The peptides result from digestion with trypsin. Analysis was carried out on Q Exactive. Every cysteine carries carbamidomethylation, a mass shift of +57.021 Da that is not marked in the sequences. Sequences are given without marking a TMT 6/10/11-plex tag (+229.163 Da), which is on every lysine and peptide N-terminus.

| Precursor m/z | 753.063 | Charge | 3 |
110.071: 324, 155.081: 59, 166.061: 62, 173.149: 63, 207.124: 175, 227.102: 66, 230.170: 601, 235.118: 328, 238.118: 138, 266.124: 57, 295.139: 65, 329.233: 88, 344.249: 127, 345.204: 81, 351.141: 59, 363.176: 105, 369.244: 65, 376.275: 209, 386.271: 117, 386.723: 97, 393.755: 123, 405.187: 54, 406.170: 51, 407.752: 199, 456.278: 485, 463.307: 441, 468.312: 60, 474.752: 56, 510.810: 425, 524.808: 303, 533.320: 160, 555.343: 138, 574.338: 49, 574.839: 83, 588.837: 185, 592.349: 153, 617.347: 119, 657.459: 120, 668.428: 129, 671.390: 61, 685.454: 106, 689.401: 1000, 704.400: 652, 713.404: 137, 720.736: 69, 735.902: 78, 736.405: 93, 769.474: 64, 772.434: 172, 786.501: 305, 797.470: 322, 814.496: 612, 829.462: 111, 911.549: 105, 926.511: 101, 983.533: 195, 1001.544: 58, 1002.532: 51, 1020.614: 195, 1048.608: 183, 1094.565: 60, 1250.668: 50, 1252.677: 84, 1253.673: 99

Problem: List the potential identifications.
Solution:
1. RVSLEPHQGPGT(ph)PESK - confident

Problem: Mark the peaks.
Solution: imm(H) 110.07, internal GP 155.08, internal PH-CO 207.12, internal EP 227.10, tag ion 230.17, internal PH 235.12, internal HQ 266.12, y4 2+ 345.20, internal PHQ 363.18, y1 376.28, b1 386.27, y5-H3PO4 2+ 386.72, b5 2+ 407.75, b6 2+ 456.28, y2 463.31, b2-NH3 468.31, b7 2+ 524.81, b3-NH3 555.34, y3-H2O 574.34, b8 2+ 588.84, y3 592.35, b9 2+ 617.35, a4 657.46, b4-NH3 668.43, y4-H2O 671.39, b4 685.45, y4 689.40, b12-H3PO4 2+ 735.90, b12-H3PO4 2+ iso1 736.41, y5-H3PO4 772.43, a5 786.50, b5-NH3 797.47, b5 814.50, y6-H3PO4 829.46, b6 911.55, y7-H3PO4 926.51, y8-H3PO4 983.53, a7 1020.61, b7 1048.61

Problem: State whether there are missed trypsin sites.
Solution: Cleavage did not occur after R1; the total is 1.

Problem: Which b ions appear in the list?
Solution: b1, b4, b5, b6, b7, b8 and b9.

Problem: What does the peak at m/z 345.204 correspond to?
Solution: The signal at m/z 345.204 is annotated y4 2+: the last 4 residues (PESK), charge 2+.